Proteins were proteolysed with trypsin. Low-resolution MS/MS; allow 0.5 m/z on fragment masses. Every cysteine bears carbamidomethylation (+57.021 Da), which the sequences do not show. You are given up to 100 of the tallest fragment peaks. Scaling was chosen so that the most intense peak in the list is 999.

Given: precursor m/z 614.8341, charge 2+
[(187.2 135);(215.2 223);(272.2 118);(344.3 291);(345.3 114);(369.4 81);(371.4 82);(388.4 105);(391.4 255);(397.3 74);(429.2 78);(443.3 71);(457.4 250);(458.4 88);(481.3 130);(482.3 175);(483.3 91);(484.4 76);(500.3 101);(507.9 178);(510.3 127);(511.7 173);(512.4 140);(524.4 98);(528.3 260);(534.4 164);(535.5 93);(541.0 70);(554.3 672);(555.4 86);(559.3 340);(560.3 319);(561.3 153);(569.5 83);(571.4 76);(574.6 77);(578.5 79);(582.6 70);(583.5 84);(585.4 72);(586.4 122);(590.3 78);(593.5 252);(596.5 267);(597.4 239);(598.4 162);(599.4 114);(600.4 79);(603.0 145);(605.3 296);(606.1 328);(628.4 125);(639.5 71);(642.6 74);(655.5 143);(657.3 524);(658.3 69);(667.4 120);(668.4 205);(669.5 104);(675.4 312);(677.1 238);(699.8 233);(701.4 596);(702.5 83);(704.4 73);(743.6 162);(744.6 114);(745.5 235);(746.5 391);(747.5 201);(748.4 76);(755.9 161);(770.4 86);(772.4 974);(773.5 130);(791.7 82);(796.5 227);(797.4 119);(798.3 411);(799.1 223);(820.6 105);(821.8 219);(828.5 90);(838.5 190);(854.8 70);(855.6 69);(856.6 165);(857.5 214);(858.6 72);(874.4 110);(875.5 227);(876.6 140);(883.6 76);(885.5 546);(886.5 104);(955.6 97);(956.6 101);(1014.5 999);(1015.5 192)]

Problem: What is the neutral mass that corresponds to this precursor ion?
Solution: 1227.654 Da. Working: subtract the proton mass 1.00728 from the m/z, then multiply by 2.

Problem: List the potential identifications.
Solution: TLEIAFYPFK [99%]

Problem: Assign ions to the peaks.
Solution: {"y(3)": 391.4, "y(4)": 554.3, "y(5)": 701.4, "y(6)": 772.4, "y(7)": 885.5, "y(7)++": 443.3, "y(8)": 1014.5, "y(8)++": 507.9, "b(2)": 215.2, "b(3)": 344.3, "b(4)": 457.4, "b(5)": 528.3, "b(6)": 675.4, "b(7)": 838.5, "b(5)-H2O": 510.3, "b(6)-H2O": 657.3, "a(2)": 187.2, "a(4)": 429.2, "prec-H2O++": 606.1, "b(4) 13C": 458.4, "y(4) 13C": 555.4, "b(6)-H2O 13C": 658.3, "y(5) 13C": 702.5, "y(6) 13C": 773.5, "y(7) 13C": 886.5, "y(8) 13C": 1015.5}

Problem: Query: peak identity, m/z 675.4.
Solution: m/z 675.4 is due to b(6), that is, the first 6 residues (TLEIAF), charge 1+.

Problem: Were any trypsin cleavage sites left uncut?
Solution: It has none.